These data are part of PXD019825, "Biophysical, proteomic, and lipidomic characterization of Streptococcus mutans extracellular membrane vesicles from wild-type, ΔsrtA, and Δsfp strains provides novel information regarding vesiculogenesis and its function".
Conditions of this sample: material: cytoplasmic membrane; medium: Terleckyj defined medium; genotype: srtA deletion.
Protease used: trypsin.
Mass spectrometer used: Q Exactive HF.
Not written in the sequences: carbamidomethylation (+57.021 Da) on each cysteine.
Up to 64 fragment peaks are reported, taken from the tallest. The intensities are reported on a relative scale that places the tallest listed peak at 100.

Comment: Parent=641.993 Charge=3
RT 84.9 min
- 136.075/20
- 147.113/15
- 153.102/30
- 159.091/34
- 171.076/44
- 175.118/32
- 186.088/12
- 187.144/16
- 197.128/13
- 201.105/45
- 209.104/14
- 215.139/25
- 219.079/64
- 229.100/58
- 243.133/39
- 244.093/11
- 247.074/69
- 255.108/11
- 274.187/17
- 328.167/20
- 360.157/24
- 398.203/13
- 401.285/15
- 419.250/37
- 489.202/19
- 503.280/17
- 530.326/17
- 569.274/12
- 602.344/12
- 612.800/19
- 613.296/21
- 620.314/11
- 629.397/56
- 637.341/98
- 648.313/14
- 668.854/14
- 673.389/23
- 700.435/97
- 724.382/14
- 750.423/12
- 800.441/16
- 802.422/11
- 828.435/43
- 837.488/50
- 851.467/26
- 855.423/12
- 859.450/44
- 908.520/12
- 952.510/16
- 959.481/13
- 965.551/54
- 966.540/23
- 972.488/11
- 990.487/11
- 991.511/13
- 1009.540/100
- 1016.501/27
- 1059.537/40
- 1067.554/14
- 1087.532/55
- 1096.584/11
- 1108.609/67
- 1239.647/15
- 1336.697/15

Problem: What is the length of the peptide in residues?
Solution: 17 residues in total.

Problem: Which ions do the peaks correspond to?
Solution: y1 = 175.12, y2 = 274.19, y5 = 637.34, y6 = 750.42, y7 = 851.47, y8 = 952.51, y9 = 1009.54, y10 = 1108.61, y11 = 1239.65, y12 = 1336.70, y12++ = 668.85, b2 = 247.07, b3 = 360.16, b4 = 489.20, y5-NH3 = 620.31, a2 = 219.08, int VPM = 328.17

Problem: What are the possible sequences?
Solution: N(+0.98)MIEVPMVGTTIPHEVR (prob. 0.95)

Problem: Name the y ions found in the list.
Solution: y1, y2, y5, y6, y7, y8, y9, y10, y11 and y12.

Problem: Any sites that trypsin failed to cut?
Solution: None.